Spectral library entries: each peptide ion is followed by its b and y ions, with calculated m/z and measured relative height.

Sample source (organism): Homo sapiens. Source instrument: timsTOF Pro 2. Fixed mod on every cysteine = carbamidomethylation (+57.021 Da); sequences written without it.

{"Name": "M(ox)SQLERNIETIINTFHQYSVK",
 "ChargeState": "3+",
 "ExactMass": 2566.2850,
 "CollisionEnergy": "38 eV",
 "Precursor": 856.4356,
 "peaks": [[381.201, 100, "y6(2+)"], [454.735, 36, "y7(2+)"], [496.277, 29, "y4"], [559.269, 71, "b9(2+)"], [562.280, 47, "y9(2+)"], [609.793, 37, "b10(2+)"], [618.822, 55, "y10(2+)"], [624.335, 17, "y5"], [666.335, 84, "b11(2+)"], [675.364, 48, "y11(2+)"], [761.394, 74, "y6"], [830.422, 68, "b14(2+)"], [908.462, 55, "y7"], [1009.510, 45, "y8"], [1036.515, 41, "b17(2+)"], [1117.531, 45, "b9"], [1123.553, 64, "y9"], [1161.563, 69, "b19(2+)"], [1167.116, 36, "y19(2+)"], [1211.097, 42, "b20(2+)"], [1331.662, 30, "b11"], [1558.789, 41, "b13"]]}

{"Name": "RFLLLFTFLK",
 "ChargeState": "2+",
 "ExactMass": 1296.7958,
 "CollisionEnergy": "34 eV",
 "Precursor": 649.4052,
 "peaks": [[260.197, 68, "y2"], [304.177, 55, "b2"], [407.265, 60, "y3"], [508.313, 48, "y4"], [530.345, 49, "b4"], [643.429, 61, "b5"], [655.381, 22, "y5"], [768.465, 58, "y6"], [790.497, 68, "b6"], [881.549, 13, "y7"], [891.545, 63, "b7"], [994.634, 30, "y8"], [1038.614, 100, "b8"], [1151.698, 70, "b9"]]}

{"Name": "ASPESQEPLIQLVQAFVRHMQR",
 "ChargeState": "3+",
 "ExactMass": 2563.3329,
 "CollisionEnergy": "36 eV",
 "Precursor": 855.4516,
 "peaks": [[385.172, 79, "b4"], [600.262, 100, "b6"], [729.305, 52, "b7"], [756.914, 92, "y12(2+)"], [826.358, 39, "b8"], [918.525, 65, "y15(2+)"], [983.046, 91, "y16(2+)"], [1047.075, 69, "y17(2+)"], [1090.591, 58, "y18(2+)"], [1195.618, 65, "b21(2+)"], [1203.639, 67, "y20(2+)"]]}

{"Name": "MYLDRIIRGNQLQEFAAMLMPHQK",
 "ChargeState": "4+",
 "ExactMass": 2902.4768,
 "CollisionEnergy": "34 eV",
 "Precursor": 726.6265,
 "peaks": [[275.171, 25, "y2"], [320.665, 55, "y5(2+)"], [412.230, 44, "y3"], [442.728, 40, "y7(2+)"], [478.246, 58, "y8(2+)"], [509.283, 42, "y4"], [640.324, 100, "y5"], [680.861, 38, "b11(2+)"], [737.403, 67, "b12(2+)"], [753.408, 29, "y6"], [792.407, 20, "b6"], [801.433, 19, "b13(2+)"], [836.421, 15, "y14(2+)"], [865.954, 46, "b14(2+)"], [884.448, 22, "y7"], [939.488, 33, "b15(2+)"], [955.485, 27, "y8"], [975.007, 59, "b16(2+)"], [1010.525, 40, "b17(2+)"], [1026.522, 38, "y9"], [1076.046, 48, "b18(2+)"], [1118.614, 39, "b9"], [1198.108, 21, "b20(2+)"], [1302.633, 23, "y11"]]}